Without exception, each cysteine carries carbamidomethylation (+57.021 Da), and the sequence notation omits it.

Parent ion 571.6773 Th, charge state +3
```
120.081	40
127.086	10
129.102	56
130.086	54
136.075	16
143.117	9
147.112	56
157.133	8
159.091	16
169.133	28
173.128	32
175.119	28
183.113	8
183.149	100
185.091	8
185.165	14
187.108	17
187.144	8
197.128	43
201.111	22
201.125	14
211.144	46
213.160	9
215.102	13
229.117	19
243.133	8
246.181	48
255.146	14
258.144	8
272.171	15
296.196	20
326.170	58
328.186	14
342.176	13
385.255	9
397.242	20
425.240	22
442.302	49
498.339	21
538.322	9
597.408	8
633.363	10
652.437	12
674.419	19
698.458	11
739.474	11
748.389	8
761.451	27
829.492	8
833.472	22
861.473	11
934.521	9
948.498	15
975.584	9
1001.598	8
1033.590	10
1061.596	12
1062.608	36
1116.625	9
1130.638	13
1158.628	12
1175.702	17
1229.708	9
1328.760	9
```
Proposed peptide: no reliable match
Precursor neutral mass: 1712.010 Da

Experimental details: Digested with trypsin. Ion dissociation was performed by HCD.